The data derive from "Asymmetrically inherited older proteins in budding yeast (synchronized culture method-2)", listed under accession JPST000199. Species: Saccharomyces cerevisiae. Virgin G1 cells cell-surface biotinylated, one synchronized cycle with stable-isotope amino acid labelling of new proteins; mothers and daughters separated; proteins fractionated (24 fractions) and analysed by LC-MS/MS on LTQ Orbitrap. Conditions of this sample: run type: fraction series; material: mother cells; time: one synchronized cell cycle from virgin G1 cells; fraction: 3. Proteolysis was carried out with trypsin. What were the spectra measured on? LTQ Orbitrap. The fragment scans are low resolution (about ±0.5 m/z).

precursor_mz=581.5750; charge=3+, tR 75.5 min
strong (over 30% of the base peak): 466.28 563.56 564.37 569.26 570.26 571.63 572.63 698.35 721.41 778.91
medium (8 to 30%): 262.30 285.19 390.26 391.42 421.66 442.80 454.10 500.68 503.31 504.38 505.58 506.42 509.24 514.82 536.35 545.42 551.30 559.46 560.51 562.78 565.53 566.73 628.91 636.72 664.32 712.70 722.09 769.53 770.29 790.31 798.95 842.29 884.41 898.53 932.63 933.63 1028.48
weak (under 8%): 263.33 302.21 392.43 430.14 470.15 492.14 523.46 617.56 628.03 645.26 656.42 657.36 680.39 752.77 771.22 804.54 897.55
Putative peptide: WDNAKEDWEDFC[Carbamidomethyl]K (99%)
Error: -0.6 ppm
Share of listed intensity explained: 31%
Cleavages seen: 10 of 12
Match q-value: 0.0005
From protein: Lysophospholipid acyltransferase (ALE1, Q08548)
Taxon: Saccharomyces cerevisiae
Observed mass: 1741.703 Da
Assignments: 454.10: y3, 569.26: y4, 698.35: y5, 884.41: y6, 442.80: y6^2, 500.68: y7^2, 628.91: y9^2, 664.32: y10^2, 721.41: y11^2, 778.91: y12^2, 302.21: b2, 430.14: b7^2, 523.46: b8^2, 645.26: b10^2, 798.95: b12^2, 551.30: y4-18, 680.39: y5-18, 470.15: b4-17